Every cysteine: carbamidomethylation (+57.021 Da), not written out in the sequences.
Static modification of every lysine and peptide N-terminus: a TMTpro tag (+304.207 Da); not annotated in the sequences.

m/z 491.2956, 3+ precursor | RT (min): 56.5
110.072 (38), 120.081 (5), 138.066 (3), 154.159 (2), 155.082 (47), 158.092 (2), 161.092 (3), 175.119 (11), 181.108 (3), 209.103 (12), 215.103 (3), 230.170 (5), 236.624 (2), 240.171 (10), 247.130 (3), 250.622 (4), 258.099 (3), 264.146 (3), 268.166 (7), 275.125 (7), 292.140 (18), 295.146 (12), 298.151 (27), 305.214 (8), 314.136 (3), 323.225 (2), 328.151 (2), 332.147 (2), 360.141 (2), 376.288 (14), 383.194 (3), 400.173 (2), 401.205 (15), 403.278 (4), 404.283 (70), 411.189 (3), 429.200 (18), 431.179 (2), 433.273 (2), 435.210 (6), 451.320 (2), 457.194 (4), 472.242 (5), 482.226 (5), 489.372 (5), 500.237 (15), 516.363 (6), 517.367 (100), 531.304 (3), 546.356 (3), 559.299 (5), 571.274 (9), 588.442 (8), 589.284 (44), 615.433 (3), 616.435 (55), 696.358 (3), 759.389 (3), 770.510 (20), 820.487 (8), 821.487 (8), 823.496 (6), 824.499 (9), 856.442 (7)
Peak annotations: imm H 110.072 | int PG 155.082 | y2 161.092 | int HA-CO 181.108 | int HA 209.103 | int HH-CO 247.130 | int PGI 268.166 | int HH 275.125 | int PGH 292.140 | y6 2+ 295.146 | y3 298.151 | whole tag 305.214 | int GHH 332.147 | a1 376.288 | b1 404.283 | int PGHH 429.200 | y4 435.210 | a2 489.372 | int PGHHA 500.237 | b2 517.367 | int PGIPGH 559.299 | a3 588.442 | y6 589.284 | b3 616.435 | y8 759.389 | b5 770.510 | y9 856.442
Match: VLVPGIPGHHAA 0.99
Modifications: only the fixed ones; Elemental formula: C62[13C]7H111N17[15N]2O16; Calculated mass: 1470.8632 Da; Mass error: +1.2 ppm; Matched intensity: 77%; Backbone bonds with an ion: 9 of 11; Species: Homo sapiens; Observed mass: 1470.865 Da

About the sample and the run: Host proteins cross-linked to influenza A haemagglutinin were knocked down by siRNA in A549 cells, and the effect on the host proteome and on haemagglutinin glycosylation after infection was measured. Full proteome and glycopeptide-enriched samples were TMT-labelled, pooled and pre-fractionated before LC-MS/MS; these runs are full-proteome fractions of one TMT set. Experimental condition: organism: Homo sapiens; influenza A virus; strain: A549; material: cells; fraction: F14. The proteins had been digested by trypsin. The technique used to fragment the peptides was HCD.